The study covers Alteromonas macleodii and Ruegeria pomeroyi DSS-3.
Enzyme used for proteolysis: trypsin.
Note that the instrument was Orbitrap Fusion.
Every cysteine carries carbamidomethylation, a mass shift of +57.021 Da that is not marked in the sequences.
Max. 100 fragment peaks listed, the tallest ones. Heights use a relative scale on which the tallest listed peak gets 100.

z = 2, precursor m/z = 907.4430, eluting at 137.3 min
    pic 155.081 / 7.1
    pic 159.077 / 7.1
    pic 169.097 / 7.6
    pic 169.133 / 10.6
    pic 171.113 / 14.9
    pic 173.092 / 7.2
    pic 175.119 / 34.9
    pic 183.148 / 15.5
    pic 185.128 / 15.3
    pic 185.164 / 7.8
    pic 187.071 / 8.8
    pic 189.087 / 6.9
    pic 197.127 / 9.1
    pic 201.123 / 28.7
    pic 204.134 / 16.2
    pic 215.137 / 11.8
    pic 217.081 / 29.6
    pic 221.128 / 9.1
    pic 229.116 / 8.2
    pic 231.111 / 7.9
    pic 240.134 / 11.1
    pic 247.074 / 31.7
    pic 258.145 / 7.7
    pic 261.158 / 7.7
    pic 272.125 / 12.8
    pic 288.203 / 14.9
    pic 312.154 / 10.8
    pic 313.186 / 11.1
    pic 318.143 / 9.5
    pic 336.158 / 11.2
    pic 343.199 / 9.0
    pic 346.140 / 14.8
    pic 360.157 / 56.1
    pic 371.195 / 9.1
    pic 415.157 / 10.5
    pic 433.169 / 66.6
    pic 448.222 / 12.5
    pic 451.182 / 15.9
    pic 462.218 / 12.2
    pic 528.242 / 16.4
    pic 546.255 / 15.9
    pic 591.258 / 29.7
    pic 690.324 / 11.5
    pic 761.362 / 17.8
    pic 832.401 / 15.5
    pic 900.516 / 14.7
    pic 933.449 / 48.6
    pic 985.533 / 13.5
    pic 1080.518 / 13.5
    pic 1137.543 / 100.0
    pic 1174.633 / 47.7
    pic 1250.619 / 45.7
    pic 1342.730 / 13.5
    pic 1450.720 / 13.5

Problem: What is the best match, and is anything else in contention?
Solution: DTFSLLGFTAAVEDAEK - very high, 99%

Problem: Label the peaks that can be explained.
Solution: int TA-H2O (155.081) | int DA-CO (159.077) | int LG (171.113) | int TA (173.092) | int DA (187.071) | a2 (189.087) | int SL (201.123) | b2 (217.081) | int VE (229.116) | y2-H2O (258.145) | a3 (336.158) | int TAAV (343.199) | b3-H2O (346.140) | b4-H2O (433.169) | b4 (451.182) | y4 (462.218) | b5-H2O (546.255) | y5 (591.258) | y6 (690.324) | y7 (761.362) | y8 (832.401) | y9 (933.449) | y10 (1080.518) | y11 (1137.543) | y12 (1250.619) | y14 (1450.720)

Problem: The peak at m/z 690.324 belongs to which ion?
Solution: What appears at m/z 690.324 is y6, namely the last 6 residues (VEDAEK), charge 1+.

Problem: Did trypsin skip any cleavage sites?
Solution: No site was missed.